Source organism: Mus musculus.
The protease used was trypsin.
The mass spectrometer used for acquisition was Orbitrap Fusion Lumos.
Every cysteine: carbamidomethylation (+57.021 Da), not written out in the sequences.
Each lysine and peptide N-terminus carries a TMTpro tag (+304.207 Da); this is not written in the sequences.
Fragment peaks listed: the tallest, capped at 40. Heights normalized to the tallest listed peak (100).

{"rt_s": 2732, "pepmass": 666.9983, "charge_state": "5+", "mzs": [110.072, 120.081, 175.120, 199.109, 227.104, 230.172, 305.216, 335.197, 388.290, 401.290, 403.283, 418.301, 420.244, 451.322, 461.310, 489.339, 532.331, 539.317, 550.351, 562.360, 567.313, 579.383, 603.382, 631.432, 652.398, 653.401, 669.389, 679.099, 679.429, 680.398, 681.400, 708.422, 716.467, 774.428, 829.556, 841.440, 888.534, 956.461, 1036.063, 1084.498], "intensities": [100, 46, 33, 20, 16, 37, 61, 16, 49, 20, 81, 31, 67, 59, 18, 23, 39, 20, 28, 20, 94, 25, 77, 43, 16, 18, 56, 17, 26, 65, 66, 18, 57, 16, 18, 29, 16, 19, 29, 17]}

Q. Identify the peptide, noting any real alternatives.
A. IANLLKPDKEIVQDGDHMIIR (99%)

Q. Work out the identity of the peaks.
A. 110.072 imm. H, 175.120 y1, 305.216 whole tag, 335.197 y5++, 401.290 y3, 418.301 b1, 489.339 b2, 532.331 y4, 603.382 b3, 631.432 b6++, 669.389 y5, 679.099 b10+++, 679.429 b10+++ isotope, 716.467 b4, 829.556 b5, 841.440 y7, 956.461 y8

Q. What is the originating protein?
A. Retinol-binding protein 1 (Rbp1, Q00915), residues 33 to 53.

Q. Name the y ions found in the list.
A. y1, y3, y4, y5, y7 and y8.

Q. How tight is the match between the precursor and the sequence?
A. The calculated m/z is 666.9936, so the error is +7.1 ppm.